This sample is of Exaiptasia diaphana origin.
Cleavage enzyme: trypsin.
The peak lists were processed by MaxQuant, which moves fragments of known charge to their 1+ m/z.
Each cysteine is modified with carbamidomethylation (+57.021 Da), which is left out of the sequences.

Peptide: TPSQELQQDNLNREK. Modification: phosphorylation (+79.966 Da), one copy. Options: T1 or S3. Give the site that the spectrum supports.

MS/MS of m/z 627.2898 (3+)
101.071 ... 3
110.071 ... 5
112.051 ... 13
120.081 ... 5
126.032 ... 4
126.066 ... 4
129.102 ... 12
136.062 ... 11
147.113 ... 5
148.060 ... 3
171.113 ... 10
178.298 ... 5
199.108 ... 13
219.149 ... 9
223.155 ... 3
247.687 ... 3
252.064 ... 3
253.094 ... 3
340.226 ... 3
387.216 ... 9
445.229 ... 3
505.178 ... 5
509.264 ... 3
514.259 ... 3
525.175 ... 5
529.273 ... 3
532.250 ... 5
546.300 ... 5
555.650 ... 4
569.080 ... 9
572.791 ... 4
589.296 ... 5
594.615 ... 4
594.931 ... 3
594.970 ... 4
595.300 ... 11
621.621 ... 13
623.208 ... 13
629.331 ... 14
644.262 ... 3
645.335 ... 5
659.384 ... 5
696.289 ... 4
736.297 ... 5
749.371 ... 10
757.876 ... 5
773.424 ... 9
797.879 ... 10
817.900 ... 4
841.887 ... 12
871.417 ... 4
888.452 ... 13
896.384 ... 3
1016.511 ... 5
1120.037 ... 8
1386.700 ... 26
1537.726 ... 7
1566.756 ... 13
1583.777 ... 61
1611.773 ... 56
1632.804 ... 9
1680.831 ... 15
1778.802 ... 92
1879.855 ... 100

S3 fits b2 at 199.108 and y14 at 1778.802; the alternative, T1, fails to. The site of modification is S3; the peptide is TPS[Phospho]QELQQDNLNREK.

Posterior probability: 0.85
Close rivals: T[Phospho]PSQELQQDNLNREK (0.15)
Peak labels (top candidate): 1879.855 is precursor | 1778.802 is y14 | 1583.777 is y13-98 | 1386.700 is y11 | 1680.831 is y14-98 | 629.331 is y10^2+ | 623.208 is b5 | 199.108 is b2 | 621.621 is precursor-17^3+ | 888.452 is y7 | 129.102 is y1-18 | 171.113 is a2 | 749.371 is y12-17^2+ | 387.216 is y6^2+ | 773.424 is y6 | 1016.511 is y8 | 659.384 is y5 | 546.300 is y4 | 736.297 is b6 | 147.113 is y1 | 757.876 is y12^2+ | 871.417 is y7-17 | 572.791 is y9^2+ | 529.273 is y4-17 | 101.071 is imm(Q)